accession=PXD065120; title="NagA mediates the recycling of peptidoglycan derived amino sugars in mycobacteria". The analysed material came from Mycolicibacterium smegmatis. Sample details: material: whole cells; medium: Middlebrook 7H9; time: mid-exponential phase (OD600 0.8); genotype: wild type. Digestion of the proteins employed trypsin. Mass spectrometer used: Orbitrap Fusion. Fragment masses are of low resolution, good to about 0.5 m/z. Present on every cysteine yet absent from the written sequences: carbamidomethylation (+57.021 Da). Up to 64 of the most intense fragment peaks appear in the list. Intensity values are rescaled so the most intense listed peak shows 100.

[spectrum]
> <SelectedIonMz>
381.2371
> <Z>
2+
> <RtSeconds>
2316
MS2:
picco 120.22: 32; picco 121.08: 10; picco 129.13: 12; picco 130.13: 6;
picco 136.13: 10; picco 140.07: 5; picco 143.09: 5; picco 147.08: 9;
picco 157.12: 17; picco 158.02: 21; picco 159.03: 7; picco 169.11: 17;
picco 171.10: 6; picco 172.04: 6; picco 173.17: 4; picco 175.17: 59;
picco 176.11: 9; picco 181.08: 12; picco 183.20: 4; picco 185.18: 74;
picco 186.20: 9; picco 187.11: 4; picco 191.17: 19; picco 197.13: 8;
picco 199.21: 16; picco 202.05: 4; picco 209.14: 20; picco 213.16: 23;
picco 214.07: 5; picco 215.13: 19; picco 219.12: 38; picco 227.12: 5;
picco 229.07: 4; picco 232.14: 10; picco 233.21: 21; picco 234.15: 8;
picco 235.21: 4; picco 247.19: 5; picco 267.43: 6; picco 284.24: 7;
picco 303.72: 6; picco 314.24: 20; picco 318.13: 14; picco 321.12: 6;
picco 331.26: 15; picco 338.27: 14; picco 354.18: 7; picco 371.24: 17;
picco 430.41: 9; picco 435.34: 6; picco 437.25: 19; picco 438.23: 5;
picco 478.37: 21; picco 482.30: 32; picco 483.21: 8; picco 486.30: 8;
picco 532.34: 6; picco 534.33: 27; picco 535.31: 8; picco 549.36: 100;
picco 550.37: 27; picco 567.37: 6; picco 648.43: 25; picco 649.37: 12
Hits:
  IVAFVGR | 99%
Modifications: none
Formula: C36H60N10O8
Theoretical neutral mass: 760.4596 Da
Precursor mass error: +0.1 ppm
Bond coverage: 6 of 6
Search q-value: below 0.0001
Observed mass: 760.460 Da
Matched peaks:
* 120.22 = Imm-F
* 157.12 = y1-H2O
* 175.17 = y1
* 185.18 = a2
* 213.16 = b2
* 215.13 = y2-NH3
* 232.14 = y2
* 284.24 = b3
* 314.24 = y3-NH3
* 331.26 = y3
* 478.37 = y4
* 532.34 = y5-NH3
* 549.36 = y5
* 550.37 = y5 13C
* 648.43 = y6
* 649.37 = y6 13C